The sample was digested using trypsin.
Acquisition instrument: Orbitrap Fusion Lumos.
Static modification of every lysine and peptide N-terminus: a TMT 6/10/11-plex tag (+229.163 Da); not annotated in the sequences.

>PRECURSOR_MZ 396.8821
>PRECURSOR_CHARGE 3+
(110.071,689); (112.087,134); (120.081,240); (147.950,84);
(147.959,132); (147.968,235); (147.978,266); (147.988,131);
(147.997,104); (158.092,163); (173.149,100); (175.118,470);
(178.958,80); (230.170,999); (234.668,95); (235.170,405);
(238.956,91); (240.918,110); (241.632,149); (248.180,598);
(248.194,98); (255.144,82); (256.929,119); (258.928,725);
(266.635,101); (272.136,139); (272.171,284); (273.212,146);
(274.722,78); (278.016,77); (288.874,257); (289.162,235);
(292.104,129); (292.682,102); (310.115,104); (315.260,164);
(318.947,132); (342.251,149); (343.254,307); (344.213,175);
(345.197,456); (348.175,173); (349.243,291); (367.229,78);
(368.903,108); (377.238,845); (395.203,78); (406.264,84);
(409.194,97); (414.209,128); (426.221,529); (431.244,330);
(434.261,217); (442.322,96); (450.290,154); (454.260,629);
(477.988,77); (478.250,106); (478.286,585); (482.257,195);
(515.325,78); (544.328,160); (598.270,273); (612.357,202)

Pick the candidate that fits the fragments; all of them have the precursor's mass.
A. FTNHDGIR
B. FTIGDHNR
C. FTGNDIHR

FTIGDHNR (B). Ion matches (b and y): 3 for A, 6 for B and 3 for C.

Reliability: very strong, 99%
Interpreted peaks:
  230.17 whole tag
  377.24 b1+
  110.07 imm. H
  478.29 b2+
  426.22 y3+
  175.12 y1+
  349.24 a1+
  598.27 y5+
  120.08 imm. F
  289.16 y2+
  158.09 y1-NH3+
  450.29 a2+
  272.14 y2-NH3+
  112.09 imm. R-NH3
  310.12 internal GDH
  409.19 y3-NH3+